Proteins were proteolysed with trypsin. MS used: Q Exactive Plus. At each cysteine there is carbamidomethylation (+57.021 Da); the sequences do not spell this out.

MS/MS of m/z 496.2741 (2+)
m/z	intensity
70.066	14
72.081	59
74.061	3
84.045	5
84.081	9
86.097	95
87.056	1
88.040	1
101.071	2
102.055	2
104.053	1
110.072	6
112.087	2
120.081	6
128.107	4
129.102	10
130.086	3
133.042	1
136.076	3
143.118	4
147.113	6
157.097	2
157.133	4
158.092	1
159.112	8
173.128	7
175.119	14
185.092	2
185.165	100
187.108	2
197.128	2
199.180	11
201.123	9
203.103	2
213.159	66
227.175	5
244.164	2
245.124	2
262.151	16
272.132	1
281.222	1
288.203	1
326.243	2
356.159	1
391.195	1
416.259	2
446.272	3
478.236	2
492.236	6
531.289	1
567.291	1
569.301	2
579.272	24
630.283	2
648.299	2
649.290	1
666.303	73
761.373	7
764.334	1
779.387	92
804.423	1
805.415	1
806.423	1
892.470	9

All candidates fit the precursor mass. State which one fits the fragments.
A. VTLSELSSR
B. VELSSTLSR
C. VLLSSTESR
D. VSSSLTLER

Chosen: C (VLLSSTESR).

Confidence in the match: very strong
Peak identities:
72.081	imm(V)
74.061	imm(T)
84.045	imm(E-H2O)
86.097	imm(L/I)
102.055	imm(E)
112.087	imm(R-NH3)
158.092	y1-NH3+
173.128	internal LS-CO
175.119	y1+
185.165	a2+
199.180	internal LL-CO
201.123	internal LS
213.159	b2+
227.175	internal LL
245.124	y2-NH3+
262.151	y2+
326.243	b3+
391.195	y3+
492.236	y4+
579.272	y5+
648.299	y6-H2O+
666.303	y6+
761.373	y7-H2O+
779.387	y7+
892.470	y8+